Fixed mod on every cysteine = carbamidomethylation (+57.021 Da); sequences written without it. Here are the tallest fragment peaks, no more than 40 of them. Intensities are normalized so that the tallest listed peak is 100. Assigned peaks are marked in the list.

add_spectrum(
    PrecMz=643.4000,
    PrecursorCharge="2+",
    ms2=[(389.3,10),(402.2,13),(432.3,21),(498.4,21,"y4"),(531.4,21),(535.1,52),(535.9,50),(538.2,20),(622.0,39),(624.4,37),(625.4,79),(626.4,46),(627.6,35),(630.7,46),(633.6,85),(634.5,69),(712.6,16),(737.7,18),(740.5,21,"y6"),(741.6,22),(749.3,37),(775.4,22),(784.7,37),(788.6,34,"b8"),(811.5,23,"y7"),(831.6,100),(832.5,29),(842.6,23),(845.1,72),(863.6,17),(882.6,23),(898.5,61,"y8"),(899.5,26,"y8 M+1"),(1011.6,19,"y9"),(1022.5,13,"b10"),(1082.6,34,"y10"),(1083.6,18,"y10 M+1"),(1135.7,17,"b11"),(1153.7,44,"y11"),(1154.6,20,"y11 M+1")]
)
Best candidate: K[Label:2H(4)]AALSALESFLK[Label:2H(4)]
Estimated probability: 99%
Close rivals: -
Molecular formula: C59H92[2H]8N14O17
Calculated monoisotopic mass: 1284.7893 Da
Mass error: -3.0 ppm
Share of listed intensity explained: 25%
Residues whose order the peaks leave open: L7-E8, S9-F10

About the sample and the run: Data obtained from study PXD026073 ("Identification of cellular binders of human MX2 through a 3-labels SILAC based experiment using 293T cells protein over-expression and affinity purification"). Sampled organism(s): Homo sapiens. Recorded for this sample: strain: 293T; material: cell lysate; extract: streptavidin affinity purification. Protein cleavage by trypsin. Note that the instrument was LTQ Orbitrap Velos. The fragment scans are low resolution (about ±0.5 m/z).